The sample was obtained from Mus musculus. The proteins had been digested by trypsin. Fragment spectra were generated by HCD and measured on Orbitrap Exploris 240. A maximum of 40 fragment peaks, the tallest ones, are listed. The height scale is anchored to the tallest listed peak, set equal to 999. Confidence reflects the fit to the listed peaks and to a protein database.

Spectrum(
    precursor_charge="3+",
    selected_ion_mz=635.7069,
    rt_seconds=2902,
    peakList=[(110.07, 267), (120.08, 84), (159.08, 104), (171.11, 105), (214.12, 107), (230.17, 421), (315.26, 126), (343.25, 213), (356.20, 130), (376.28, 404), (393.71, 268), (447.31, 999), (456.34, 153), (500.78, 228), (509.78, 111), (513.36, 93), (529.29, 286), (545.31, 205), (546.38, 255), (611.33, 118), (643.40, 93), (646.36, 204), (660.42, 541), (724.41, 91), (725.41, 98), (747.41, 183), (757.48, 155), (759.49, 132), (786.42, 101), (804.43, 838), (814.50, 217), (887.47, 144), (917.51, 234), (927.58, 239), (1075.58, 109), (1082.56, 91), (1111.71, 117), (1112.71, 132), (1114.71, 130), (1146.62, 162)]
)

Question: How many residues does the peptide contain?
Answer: A total of 15 residues.

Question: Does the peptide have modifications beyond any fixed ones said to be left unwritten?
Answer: Yes, a TMT 6/10/11-plex tag on the N-terminus and a TMT 6/10/11-plex tag on K15.

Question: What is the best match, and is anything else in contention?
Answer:
  (tmt)-DTVTTGLTGAVNVAK(tmt) | secure

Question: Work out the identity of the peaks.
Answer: 447.31 = y2 | 804.43 = b6 | 660.42 = y4 | 230.17 = whole tag | 376.28 = y1 | 546.38 = y3 | 917.51 = b7 | 545.31 = b3 | 646.36 = b4 | 747.41 = b5 | 1146.62 = b10 | 759.49 = y5 | 1075.58 = b9 | 214.12 = internal VN | 171.11 = internal GL | 159.08 = internal TG | 786.42 = b6-H2O | 643.40 = y4-NH3

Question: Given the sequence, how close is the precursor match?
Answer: From the calculated m/z, 635.7068, an error of +0.2 ppm follows.

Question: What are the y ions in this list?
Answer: y1, y2, y3, y4 and y5.

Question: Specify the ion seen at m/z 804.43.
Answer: The signal at m/z 804.43 corresponds to b6, namely the first 6 residues (DTVTTG), charge 1+.